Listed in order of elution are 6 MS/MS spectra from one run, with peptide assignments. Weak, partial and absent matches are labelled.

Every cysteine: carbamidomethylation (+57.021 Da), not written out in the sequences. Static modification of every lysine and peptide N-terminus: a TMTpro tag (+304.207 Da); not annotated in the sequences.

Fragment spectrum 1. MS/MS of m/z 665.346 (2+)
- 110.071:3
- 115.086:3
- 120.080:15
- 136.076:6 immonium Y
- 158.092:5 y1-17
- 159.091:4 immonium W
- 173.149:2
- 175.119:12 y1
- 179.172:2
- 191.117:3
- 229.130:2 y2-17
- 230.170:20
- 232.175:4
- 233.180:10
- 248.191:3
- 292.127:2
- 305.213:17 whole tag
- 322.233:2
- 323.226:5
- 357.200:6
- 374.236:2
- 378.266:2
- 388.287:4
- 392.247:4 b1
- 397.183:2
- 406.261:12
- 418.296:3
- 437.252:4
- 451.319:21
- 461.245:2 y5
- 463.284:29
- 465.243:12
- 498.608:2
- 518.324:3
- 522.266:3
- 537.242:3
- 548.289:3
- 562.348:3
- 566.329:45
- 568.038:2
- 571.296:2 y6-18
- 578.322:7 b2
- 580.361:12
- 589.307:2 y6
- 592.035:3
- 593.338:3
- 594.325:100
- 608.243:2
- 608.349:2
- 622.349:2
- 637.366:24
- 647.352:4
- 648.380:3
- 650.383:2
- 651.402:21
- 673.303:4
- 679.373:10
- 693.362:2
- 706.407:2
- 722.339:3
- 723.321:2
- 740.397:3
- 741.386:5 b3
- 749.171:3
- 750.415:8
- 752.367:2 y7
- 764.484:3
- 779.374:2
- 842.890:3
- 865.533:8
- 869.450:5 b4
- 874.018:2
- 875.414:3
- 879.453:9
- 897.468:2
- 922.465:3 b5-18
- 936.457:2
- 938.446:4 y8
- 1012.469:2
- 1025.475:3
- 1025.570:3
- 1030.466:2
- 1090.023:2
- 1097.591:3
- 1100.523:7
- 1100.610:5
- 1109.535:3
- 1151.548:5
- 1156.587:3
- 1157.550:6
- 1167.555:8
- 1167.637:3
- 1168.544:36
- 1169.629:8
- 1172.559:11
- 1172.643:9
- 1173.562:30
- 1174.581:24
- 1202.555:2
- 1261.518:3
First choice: SWYQAGSAR
Confidence in the match: 70%
Alternative assignments: none of these (prob. 30%)

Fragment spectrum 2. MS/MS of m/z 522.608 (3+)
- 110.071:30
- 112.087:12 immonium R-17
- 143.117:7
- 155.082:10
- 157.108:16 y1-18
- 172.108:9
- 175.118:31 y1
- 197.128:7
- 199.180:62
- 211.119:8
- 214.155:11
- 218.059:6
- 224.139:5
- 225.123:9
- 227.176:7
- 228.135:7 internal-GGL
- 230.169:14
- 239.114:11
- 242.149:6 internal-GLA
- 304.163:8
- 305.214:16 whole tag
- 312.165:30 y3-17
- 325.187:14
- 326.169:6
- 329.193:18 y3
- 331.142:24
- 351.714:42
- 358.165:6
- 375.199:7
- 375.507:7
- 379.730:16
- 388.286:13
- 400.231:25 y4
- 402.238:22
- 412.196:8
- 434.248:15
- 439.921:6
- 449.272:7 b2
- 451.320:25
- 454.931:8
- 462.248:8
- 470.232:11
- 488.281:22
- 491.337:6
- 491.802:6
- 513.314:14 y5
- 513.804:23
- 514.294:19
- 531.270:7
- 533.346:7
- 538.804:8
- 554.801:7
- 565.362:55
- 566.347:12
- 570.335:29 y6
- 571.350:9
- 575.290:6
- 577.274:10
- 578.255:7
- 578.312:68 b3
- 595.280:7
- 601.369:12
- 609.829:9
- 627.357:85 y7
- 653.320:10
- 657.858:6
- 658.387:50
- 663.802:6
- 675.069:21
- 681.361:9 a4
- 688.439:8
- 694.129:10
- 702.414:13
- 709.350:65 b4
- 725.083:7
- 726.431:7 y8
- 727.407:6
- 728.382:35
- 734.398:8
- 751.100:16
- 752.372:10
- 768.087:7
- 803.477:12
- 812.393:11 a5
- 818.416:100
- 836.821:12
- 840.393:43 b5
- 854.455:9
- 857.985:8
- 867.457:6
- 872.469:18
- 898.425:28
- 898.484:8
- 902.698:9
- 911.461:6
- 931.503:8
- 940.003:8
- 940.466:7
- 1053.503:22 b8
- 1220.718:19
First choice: SGEMMVGGLAPGR
Confidence in the match: 99%

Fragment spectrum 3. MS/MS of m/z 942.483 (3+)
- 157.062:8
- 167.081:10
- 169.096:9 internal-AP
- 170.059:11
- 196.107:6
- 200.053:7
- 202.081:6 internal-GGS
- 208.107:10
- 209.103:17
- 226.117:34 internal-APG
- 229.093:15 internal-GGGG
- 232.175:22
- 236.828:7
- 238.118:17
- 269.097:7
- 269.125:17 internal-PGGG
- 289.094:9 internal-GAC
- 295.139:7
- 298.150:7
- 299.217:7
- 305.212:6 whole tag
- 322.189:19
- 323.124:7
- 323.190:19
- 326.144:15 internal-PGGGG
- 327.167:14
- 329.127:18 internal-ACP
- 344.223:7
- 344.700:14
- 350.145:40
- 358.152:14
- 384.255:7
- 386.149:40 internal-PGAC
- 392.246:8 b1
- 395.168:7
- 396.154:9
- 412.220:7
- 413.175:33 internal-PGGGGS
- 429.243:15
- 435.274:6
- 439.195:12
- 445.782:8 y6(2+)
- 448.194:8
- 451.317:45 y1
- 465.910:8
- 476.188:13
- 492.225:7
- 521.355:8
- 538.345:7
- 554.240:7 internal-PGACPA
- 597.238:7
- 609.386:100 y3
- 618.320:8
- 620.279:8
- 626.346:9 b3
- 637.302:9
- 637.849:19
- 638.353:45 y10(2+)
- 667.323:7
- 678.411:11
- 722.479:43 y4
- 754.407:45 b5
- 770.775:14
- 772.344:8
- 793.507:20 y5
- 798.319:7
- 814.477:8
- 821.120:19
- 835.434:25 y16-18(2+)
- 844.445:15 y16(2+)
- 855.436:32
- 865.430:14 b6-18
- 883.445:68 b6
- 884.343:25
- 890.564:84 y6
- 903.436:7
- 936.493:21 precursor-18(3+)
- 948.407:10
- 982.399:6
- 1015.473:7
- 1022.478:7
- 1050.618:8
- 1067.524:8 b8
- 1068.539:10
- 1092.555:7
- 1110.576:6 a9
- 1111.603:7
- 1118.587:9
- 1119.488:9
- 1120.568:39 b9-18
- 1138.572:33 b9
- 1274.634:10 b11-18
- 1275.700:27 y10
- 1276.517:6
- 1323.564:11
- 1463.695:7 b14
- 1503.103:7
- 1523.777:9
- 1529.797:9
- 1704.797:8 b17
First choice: SSFGAEPSAPGGGGSPGACPALGTK
Confidence in the match: 99%

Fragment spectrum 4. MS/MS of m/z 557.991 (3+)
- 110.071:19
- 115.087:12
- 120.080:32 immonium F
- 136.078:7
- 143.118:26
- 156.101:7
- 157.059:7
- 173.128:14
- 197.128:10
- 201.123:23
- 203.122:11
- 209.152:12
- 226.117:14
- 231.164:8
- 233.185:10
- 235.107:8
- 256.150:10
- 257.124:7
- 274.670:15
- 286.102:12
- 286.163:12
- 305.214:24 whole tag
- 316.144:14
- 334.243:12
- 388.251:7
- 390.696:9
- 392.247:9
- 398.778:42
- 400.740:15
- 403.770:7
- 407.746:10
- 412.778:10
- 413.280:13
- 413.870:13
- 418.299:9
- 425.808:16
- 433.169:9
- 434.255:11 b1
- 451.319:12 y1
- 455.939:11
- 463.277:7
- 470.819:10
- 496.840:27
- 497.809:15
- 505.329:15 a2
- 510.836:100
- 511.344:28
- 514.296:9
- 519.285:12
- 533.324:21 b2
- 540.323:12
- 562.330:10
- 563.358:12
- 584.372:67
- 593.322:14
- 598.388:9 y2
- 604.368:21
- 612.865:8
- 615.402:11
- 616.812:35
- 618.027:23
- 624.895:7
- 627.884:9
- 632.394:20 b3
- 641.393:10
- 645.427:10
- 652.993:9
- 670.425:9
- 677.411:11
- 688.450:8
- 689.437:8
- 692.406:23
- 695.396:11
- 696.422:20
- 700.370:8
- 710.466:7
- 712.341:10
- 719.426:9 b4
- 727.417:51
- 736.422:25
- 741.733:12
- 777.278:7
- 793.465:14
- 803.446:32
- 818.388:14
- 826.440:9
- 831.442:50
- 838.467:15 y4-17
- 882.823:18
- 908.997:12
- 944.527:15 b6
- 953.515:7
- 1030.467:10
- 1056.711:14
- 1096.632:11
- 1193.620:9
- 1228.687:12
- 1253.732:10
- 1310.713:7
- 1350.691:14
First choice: EVVSPQEFK via the M+1 peak
Confidence in the match: 85%
Alternative assignments: none of these (prob. 15%)

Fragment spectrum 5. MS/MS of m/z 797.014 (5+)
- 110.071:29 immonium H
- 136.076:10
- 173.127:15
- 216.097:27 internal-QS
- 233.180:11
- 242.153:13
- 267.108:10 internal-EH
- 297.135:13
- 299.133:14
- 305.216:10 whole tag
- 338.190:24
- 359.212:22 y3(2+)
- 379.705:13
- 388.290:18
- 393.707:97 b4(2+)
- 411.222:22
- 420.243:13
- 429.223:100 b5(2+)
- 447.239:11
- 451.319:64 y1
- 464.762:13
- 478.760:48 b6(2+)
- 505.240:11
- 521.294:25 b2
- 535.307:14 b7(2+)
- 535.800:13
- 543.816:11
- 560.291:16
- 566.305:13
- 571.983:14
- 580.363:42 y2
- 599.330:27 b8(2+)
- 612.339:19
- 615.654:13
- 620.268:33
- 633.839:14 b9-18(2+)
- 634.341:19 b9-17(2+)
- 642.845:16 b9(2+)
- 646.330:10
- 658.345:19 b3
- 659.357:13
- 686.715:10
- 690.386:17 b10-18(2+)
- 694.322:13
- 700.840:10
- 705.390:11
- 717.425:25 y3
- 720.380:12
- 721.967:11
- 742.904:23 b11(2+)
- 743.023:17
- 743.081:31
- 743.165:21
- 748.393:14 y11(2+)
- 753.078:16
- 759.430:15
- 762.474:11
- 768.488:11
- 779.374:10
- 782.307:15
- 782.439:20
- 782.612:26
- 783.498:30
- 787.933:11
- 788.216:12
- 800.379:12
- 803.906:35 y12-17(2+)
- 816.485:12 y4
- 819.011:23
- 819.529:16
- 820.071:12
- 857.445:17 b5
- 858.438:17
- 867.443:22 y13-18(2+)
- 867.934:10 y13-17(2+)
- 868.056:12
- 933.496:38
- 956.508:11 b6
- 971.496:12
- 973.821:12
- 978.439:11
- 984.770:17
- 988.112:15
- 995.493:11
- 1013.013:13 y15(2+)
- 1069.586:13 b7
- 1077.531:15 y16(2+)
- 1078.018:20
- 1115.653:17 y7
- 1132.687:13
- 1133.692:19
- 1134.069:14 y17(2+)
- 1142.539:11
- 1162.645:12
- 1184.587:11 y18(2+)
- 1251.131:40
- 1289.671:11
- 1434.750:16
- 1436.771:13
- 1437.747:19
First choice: SEHQAVLQSLSQTIECLQQGGHEEGLVHEK via the M+1 peak
Confidence in the match: 99%

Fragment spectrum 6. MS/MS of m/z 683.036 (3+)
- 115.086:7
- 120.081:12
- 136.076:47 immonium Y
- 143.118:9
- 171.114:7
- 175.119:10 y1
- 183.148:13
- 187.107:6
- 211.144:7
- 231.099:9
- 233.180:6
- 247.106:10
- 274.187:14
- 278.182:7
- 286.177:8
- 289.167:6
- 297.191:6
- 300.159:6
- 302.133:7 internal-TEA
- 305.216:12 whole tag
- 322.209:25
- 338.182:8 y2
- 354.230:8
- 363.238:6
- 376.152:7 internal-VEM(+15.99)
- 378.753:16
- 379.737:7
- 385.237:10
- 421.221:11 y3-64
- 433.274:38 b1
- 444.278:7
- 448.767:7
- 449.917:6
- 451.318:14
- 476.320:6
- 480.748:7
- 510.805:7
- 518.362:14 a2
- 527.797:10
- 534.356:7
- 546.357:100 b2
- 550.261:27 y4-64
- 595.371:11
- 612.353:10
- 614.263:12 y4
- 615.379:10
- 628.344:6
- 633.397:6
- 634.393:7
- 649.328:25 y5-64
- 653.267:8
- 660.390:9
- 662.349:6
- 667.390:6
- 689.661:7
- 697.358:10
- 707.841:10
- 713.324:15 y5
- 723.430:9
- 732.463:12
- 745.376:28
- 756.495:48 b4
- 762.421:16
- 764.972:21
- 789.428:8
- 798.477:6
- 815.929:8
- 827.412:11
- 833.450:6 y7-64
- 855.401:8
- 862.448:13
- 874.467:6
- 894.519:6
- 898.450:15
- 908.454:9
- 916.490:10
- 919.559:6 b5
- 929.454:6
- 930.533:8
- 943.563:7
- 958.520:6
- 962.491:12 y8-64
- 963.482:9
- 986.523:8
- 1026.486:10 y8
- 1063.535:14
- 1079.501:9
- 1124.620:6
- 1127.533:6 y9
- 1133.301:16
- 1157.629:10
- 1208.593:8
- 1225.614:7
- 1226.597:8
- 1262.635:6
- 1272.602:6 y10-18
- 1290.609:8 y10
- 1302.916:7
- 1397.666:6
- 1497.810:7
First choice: QLPIYTEAIVEM(+15.99)YR via the M+1 peak
Confidence in the match: 99%

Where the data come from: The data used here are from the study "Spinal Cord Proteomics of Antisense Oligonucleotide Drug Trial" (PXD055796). The sample material stems from Homo sapiens. Recorded for this sample: run type: fraction series; material: spinal cord tissue; extract: high-pH reversed-phase peptide fraction; fraction: 87. The proteins had been digested by trypsin. Spectra were acquired by HCD fragmentation; the instrument was Orbitrap Astral.